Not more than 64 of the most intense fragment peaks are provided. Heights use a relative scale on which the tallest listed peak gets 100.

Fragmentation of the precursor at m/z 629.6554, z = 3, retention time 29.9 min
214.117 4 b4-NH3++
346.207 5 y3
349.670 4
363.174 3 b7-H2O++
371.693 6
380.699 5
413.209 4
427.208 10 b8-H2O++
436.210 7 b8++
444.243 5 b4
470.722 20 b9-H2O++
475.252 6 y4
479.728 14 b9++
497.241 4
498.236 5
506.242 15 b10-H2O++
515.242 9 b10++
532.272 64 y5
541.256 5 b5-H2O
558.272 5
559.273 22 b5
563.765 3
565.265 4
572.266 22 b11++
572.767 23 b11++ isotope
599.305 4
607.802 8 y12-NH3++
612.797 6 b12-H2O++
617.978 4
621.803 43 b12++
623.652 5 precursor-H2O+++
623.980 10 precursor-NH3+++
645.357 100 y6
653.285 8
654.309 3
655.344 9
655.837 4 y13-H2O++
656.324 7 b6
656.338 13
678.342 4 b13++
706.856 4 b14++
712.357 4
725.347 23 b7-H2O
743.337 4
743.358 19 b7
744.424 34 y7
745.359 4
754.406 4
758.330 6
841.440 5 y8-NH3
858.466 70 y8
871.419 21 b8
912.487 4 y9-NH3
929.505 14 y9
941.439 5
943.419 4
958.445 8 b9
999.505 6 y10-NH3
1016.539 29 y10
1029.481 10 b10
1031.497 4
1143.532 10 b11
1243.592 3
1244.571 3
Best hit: SLKDDPSQSANVLGEAQK
Assignment confidence: very strong
Modifications: none
Chemical formula: C78H131N23O31
Calculated monoisotopic mass: 1885.9381 Da
Mass error: +3.3 ppm
Bonds covered: 12 of 17
Protein match: Immunoglobulin G-binding protein A (spa, P38507)
Order taken from the database: S1-D4, A16-K18

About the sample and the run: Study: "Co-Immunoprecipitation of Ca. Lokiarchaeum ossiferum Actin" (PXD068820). Species of origin: Candidatus Lokiarchaeum ossiferum. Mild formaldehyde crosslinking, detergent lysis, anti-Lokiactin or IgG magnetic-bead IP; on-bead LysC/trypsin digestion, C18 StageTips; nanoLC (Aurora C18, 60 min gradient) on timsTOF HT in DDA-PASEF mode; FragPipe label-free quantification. Peptides were produced with trypsin as the protease. Instrument: timsTOF HT.